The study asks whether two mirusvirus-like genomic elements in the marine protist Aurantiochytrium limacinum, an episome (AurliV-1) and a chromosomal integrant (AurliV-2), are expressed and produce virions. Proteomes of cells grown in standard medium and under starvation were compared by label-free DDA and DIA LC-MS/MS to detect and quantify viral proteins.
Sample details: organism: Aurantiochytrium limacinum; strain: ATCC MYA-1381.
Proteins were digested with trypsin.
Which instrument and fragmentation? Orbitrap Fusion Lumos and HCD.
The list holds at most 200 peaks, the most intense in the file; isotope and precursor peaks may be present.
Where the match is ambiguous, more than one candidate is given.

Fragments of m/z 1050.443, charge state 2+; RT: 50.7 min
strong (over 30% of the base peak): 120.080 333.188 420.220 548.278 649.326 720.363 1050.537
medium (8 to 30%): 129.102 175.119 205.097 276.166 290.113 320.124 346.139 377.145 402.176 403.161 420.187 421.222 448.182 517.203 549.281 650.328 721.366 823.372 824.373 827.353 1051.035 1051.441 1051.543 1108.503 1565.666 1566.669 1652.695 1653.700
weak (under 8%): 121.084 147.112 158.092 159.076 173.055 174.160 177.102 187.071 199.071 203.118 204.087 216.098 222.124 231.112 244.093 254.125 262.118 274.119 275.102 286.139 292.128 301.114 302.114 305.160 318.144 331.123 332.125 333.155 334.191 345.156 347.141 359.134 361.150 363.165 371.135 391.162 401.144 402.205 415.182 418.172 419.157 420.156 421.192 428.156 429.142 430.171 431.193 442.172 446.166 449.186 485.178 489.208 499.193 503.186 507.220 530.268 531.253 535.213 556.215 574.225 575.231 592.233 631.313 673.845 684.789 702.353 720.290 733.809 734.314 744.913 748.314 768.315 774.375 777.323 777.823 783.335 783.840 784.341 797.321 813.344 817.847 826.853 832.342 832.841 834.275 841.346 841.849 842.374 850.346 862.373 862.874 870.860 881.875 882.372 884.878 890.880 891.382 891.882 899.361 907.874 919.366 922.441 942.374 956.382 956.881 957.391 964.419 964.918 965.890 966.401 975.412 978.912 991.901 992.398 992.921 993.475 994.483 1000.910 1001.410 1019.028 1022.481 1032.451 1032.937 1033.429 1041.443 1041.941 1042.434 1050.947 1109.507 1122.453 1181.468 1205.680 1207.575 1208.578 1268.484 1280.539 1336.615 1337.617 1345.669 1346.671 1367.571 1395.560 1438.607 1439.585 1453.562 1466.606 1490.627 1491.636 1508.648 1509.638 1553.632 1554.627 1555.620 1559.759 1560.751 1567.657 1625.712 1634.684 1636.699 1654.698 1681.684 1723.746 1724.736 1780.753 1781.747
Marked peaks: y1 +R 175.119 | y2 +T 276.166 | y3 +G 333.188 | y4 +S 420.220 | y5 +Q 548.278 | y6 +T 649.326 | y7 +A 720.363 | y8 +C 823.372 | y9 +V 922.441 | y10 +A 993.475 | y11 +D 1108.503 | y12 +V 1207.575 | y13 +E 1336.615 | y15 +S(-h2o)C 1508.648 | y16 +G 1565.666 | y16++ 783.335 | y17 +S 1652.695 | y17++ 826.853 | y18 +A 1723.746 | y18++ 862.373 | y19 +G 1780.753 | y19++ 890.880 | y20++ +F 964.419 | y21++ +G 992.921 | b2 +DG 173.055 | b3 +F 320.124 | b4 +G 377.145 | b5 +A 448.182 | b6 +S 535.213 | b7 +G 592.233 | y1-NH3 158.092 | y4-H2O 402.205 | y5-H2O 530.268 | y5-NH3 531.253 | y6-H2O 631.313 | y7-H2O 702.353 | y15-H2O 1490.627 | y17-H2O 1634.684 | y17-H2O++ 817.847 | y19-H2O++ 881.875 | b3-H2O 302.114 | b4-H2O 359.134 | b5-H2O 430.171 | b6-H2O 517.203 | b7-H2O 574.225 | a3 292.128 | a5 420.187 | a6 507.220 | prec-H2O++ 1041.443 | internal AS 159.076 | internal GF-CO 177.102 | internal DA 187.071 | internal GF 205.097 | internal QS 216.098 | internal GFG 262.118 | internal VDA 286.139 | internal CEV 332.125 | internal GFGA 333.155 | internal AVCA 345.156 | internal FGAS 363.165 | internal EVDA 415.182 | imm(F) 120.080 | imm(F) isotope 121.084 | y3 isotope 334.191 | a5 isotope 421.192 | y4 isotope 421.222 | b5 isotope 449.186 | y5 isotope 549.281 | b7-H2O isotope 575.231 | y6 isotope 650.328 | y7 isotope 721.366 | y16++ isotope 783.840 | y16++ 2nd isotope 784.341 | y8 isotope 824.373 | y17++ isotope 827.353 | y18++ isotope 862.874 | y19-H2O++ isotope 882.372 | y19++ isotope 891.382 | y19++ 2nd isotope 891.882 | y20++ isotope 964.918 | y10 isotope 994.483 | prec-H2O++ isotope 1041.941 | prec-H2O++ 2nd isotope 1042.434 | y11 isotope 1109.507 | y12 isotope 1208.578 | y13 isotope 1337.617 | y15-H2O isotope 1491.636 | y16 isotope 1566.669 | y17 isotope 1653.700 | y17 2nd isotope 1654.698 | y18 isotope 1724.736 | y19 isotope 1781.747
Candidate: DGFGASGS(-h2o)CEVDAVCATQSGTR, probability 85%
Mods: dehydration on S8